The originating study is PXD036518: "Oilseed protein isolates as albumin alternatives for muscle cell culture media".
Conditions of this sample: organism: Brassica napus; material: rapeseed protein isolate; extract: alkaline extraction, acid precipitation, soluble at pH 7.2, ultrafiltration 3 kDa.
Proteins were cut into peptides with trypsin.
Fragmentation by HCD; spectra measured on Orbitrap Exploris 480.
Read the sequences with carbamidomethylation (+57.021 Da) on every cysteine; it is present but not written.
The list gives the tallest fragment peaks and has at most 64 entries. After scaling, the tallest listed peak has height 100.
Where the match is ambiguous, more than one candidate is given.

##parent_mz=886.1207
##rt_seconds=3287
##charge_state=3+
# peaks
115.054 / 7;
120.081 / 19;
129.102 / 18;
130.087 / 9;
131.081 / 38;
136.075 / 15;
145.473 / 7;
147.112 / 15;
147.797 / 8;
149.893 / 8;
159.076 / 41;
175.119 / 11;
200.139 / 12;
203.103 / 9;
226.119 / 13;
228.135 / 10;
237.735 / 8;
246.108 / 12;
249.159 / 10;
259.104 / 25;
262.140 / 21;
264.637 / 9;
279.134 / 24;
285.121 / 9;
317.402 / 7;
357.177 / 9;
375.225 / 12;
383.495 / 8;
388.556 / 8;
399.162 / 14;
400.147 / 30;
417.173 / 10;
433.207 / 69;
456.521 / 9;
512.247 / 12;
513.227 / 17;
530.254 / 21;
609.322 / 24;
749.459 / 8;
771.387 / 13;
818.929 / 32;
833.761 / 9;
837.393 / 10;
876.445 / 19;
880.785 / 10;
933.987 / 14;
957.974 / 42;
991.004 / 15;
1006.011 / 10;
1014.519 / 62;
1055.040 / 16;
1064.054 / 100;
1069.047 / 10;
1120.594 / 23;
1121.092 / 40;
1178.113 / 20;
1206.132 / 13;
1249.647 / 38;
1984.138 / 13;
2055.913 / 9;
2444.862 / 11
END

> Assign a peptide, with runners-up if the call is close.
{"SASGNIVLYDGDRTKEDIISFIDK": "99%"}

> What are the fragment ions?
  1064.054 y18²⁺
  1014.519 y17²⁺
  957.974 y16²⁺
  159.076 b2
  1121.092 y19²⁺ M+1
  131.081 a2
  1249.647 y22²⁺
  818.929 y14²⁺
  400.147 b5-NH3
  259.104 int. SGN
  609.322 y5
  1120.594 y19²⁺
  262.140 y2
  530.254 b6
  876.445 y15²⁺
  120.081 imm(F)
  129.102 y1-H2O
  513.227 b6-NH3
  1055.040 y18-H2O²⁺
  136.075 imm(Y)
  147.112 y1
  399.162 b5-H2O
  1206.132 y21²⁺
  200.139 int. NI-CO
  375.225 y3
  512.247 b6-H2O
  246.108 b3
  228.135 int. NI
  1006.011 y17-NH3²⁺
  417.173 b5
  130.087 y1-NH3
  285.121 b4-H2O

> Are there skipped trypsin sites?
2 skipped, after R13 and K15.

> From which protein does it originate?
Protein disulfide-isomerase (DARMORV10_A08P28820.1, A0A817A6P2, Brassica napus), residues 484 to 507; it is shared, with other genes numbering 3.

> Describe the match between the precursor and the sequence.
Expected m/z 886.1203; deviation +0.4 ppm.